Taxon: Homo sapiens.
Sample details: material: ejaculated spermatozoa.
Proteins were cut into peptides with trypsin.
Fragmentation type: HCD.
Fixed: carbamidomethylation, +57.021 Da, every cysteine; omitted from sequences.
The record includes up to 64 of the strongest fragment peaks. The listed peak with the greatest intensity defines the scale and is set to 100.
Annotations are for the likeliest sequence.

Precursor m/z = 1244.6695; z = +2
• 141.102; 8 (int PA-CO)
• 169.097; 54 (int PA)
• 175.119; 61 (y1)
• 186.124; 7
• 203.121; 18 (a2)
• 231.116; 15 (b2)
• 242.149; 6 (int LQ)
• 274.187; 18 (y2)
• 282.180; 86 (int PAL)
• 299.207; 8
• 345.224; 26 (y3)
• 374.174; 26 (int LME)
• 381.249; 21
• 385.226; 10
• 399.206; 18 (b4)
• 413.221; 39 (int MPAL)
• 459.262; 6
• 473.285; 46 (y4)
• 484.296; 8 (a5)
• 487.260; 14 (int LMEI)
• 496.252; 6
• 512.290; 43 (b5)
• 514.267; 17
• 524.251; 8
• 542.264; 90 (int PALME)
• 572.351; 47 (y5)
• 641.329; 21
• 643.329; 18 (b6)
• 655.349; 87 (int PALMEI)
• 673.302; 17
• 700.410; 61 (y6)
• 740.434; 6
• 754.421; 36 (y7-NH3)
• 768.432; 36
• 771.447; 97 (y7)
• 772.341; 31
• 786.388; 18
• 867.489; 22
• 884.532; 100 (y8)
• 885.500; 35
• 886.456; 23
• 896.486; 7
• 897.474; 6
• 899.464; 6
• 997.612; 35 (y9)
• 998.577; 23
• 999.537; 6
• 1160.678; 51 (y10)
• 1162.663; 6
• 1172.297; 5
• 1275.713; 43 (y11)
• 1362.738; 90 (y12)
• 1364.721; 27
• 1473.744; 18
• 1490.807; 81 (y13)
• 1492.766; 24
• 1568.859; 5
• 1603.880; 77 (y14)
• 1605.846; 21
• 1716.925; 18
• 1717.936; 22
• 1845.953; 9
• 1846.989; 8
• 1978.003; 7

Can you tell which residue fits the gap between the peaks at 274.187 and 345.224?
A residue mass of 71.037, that of alanine (A), matches the observed gap of 71.037.

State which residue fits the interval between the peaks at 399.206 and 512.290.
That is a gap of 113.084, so it matches leucine or isoleucine (L/I) (residue mass 113.084).

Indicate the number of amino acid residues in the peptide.
A total of 22 residues.

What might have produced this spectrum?
VMPALMEILQSDYILAQVQAVR (confidence 99%)

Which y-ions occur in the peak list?
y1, y2, y3, y4, y5, y6, y7, y8, y9, y10, y11, y12, y13 and y14.

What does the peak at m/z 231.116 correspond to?
mz=231.116; ion=b2; description=the first 2 residues (VM), charge 1+

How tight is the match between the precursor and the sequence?
A theoretical m/z of 1244.6687 puts the error at +0.6 ppm.